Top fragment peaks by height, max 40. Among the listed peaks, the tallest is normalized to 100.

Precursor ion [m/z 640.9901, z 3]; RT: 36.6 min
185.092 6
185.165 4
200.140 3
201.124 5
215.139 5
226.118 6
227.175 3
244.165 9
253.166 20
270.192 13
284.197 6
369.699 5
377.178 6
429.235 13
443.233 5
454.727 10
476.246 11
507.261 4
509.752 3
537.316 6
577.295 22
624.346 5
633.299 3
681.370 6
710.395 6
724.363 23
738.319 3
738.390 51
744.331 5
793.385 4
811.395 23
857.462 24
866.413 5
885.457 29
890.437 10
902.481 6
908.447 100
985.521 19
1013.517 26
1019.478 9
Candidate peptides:
1) IRPQEGGFQPSFTVSDR, probability 0.99
Mods: none; Chemical formula: C84H129N25O27; Mass error: -0.3 ppm; Bond coverage: 11 of 16; Source protein: ThiH protein (thiH, Q8KEJ2); Protein's organism: Chlorobaculum tepidum; Order not shown by the fragments: I1-R2, P3-E5, S15-R17
Explained peaks: 185.092 PS internal, 201.124 TV internal, 226.118 PQ internal, 253.166 b2-NH3, 270.192 b2, 369.699 b7++, 377.178 y3, 443.233 b8++, 454.727 y8++, 476.246 y4, 507.261 b9++, 509.752 y9-H2O++, 577.295 y5, 624.346 b5, 681.370 b6, 710.395 a7, 724.363 y6, 738.390 b7, 793.385 y7-H2O, 811.395 y7, 857.462 a8, 885.457 b8, 890.437 y8-H2O, 908.447 y8, 985.521 a9, 1013.517 b9, 1019.478 y9-NH3

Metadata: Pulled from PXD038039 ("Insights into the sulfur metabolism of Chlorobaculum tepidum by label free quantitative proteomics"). The sample was taken from Chlorobaculum tepidum TLS. Sample details: material: extracellular sulfur globules; time: 40 hours post incubation. The proteins were cleaved with trypsin. Ion dissociation was performed by HCD.